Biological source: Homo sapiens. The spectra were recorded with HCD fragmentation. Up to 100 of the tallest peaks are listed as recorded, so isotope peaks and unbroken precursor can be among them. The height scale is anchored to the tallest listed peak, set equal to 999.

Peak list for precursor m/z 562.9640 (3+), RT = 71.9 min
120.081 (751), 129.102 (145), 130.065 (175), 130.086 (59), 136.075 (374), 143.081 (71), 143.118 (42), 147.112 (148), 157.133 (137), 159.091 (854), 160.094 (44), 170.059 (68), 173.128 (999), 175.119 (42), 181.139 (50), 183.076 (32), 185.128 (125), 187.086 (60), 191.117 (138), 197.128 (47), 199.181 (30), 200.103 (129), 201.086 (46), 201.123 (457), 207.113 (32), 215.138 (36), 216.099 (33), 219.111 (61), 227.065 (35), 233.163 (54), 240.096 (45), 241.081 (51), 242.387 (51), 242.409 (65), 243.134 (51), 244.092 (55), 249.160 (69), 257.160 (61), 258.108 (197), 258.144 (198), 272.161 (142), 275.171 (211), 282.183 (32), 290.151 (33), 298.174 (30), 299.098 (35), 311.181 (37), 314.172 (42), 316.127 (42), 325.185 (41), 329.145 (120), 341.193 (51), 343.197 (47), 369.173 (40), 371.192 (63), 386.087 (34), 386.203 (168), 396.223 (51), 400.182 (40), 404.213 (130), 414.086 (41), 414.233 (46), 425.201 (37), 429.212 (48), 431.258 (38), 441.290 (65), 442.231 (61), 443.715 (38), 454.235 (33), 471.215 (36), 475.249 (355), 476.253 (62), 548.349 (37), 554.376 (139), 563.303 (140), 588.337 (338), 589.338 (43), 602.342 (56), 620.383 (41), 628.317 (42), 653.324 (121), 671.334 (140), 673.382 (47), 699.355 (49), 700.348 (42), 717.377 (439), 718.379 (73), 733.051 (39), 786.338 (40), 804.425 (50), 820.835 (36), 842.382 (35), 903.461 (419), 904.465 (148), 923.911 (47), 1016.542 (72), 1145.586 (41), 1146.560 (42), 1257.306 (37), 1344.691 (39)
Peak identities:
173.128: a2
159.091: W immonium
201.123: b2
717.377: y6
903.461: y7
475.249: y4
588.337: y5
275.171: y2
258.144: y2-NH3
258.108: internal-QE
386.203: y3-H2O
904.465: y7 isotope
147.112: y1
129.102: y1-H2O
272.161: b3
671.334: b7
157.133: internal-LA-CO
404.213: y3
200.103: internal-AQ
185.128: internal-LA
653.324: b7-H2O
329.145: internal-AQE
718.379: y6 isotope
1016.542: y8
143.081: internal-AA
371.192: internal-QEL
476.253: y4 isotope
442.231: internal-AQEL
257.160: y2-H2O
130.086: y1-NH3
396.223: b5-H2O
243.134: internal-EL
429.212: internal-ELW
343.197: b4
201.086: internal-AE
414.233: b5
240.096: internal-QE-H2O
160.094: W immonium isotope
589.338: y5 isotope
314.172: internal-ELA
700.348: y6-NH3
316.127: internal-WE
628.317: y10-H2O++
1145.586: y9
325.185: b4-H2O
400.182: internal-AAQE
1344.691: y11
443.715: y7-NH3++
215.138: internal-EL-CO
183.076: internal-AE-H2O
Possible peptides:
- SLAAAQELWELAEQK, probability 99%
Modifications: none | Calculated monoisotopic mass: 1685.8625 Da | Backbone bonds with an ion: 13 of 14 | Precursor neutral mass: 1685.870 Da